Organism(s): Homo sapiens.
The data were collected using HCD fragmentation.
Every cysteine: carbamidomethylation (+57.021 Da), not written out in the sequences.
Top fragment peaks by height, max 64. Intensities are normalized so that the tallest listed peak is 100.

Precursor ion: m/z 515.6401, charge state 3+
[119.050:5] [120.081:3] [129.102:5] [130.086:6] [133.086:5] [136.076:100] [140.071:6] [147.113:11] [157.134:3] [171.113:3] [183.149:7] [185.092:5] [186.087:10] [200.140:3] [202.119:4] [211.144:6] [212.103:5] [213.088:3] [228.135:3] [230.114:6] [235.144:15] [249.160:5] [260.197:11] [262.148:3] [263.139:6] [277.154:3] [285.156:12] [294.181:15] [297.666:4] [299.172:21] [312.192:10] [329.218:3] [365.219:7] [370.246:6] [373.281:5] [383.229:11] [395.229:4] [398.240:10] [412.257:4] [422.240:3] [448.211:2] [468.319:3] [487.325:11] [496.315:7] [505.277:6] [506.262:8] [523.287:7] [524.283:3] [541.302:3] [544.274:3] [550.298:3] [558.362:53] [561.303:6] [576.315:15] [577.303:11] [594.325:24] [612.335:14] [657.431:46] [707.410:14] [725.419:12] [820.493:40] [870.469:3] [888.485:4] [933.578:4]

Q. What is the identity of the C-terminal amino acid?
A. Lysine, symbol K.

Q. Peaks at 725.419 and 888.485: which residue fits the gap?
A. The separation is 163.066, consistent with tyrosine (Y) at residue mass 163.063.

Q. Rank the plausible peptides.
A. QTPLTALYVANLIK (confident, 99%)

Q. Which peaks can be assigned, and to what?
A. 136.076 imm Y | 558.362 y5 | 657.431 y6 | 820.493 y7 | 594.325 b6-H2O | 299.172 a3 | 294.181 int. TPL-H2O | 235.144 int. YV-CO | 707.410 b7-H2O | 612.335 b6 | 725.419 b7 | 285.156 int. VAN | 383.229 int. PLTA | 147.113 y1 | 487.325 y4 | 260.197 y2 | 398.240 int. VANL | 186.087 int. AN | 312.192 int. TPL | 523.287 b5-H2O | 496.315 int. PLTAL | 183.149 int. PL-CO | 230.114 b2 | 263.139 int. YV | 211.144 int. PL | 130.086 y1-NH3 | 249.160 int. LY-CO | 129.102 y1-H2O | 212.103 b2-H2O | 373.281 y3 | 412.257 int. ANLI | 933.578 y8 | 888.485 b8 | 202.119 a2 | 228.135 int. NL | 171.113 int. VA | 870.469 b8-H2O | 277.154 int. LY | 329.218 y6²⁺ | 541.302 b5 | 422.240 b4-H2O | 213.088 b2-NH3 | 200.140 int. NL-CO

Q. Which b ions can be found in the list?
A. b2, b5, b6, b7 and b8.

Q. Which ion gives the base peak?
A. You are looking at imm Y at m/z 136.076, which corresponds to the immonium ion of tyrosine.